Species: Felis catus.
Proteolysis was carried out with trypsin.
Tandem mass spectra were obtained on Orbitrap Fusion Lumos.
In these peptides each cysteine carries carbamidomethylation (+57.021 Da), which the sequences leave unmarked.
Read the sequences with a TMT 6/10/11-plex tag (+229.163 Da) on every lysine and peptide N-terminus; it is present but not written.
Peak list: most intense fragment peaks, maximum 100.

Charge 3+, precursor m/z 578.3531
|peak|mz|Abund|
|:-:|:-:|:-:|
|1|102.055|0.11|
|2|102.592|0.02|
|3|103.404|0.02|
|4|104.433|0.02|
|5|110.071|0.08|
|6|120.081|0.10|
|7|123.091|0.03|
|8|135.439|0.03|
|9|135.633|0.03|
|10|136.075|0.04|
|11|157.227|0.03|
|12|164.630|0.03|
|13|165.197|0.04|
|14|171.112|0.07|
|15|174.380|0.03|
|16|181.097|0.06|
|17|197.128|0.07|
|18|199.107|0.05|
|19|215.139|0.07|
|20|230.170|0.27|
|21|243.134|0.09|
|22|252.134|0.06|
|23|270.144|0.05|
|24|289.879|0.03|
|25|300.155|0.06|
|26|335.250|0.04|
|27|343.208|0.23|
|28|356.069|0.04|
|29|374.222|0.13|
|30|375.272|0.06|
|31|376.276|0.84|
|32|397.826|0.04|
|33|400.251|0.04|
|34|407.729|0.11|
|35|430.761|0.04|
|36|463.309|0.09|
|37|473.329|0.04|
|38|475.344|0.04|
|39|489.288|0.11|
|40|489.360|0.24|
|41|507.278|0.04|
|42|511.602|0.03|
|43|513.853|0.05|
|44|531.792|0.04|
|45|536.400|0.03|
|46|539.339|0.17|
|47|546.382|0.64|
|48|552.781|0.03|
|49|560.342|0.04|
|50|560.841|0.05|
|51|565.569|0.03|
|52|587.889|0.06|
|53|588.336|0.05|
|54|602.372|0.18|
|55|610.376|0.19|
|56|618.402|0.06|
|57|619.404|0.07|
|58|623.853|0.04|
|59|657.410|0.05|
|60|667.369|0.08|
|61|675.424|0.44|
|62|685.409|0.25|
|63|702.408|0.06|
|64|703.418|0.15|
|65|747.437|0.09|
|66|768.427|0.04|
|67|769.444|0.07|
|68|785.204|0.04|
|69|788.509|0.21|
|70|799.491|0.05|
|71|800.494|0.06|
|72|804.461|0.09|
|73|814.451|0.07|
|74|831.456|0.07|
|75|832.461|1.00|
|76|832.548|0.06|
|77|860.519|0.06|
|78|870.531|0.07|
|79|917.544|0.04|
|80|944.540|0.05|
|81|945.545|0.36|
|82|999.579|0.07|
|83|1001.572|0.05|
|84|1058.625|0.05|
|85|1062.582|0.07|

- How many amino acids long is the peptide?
  12 residues long.

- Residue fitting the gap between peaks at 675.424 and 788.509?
  The residue matching the gap of 113.085 is leucine or isoleucine (L/I), residue mass 113.084.

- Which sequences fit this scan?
  GTTLTEILEGLK
P(correct): 0.99

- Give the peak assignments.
  376.276 [y1], 489.360 [y2], 546.382 [y3], 675.424 [y4], 788.509 [y5], 489.288 [b3], 602.372 [b4], 703.418 [b5], 832.461 [b6], 945.545 [b7], 1058.625 [b8], 657.410 [y4-H2O], 685.409 [b5-H2O], 814.451 [b6-H2O], 171.112 [GL internal], 197.128 [TL-H2O internal], 215.139 [TL internal], 243.134 [EI internal], 300.155 [LEG internal], 102.055 [E immonium], 230.170 [whole tag]

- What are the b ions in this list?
  b3, b4, b5, b6, b7 and b8.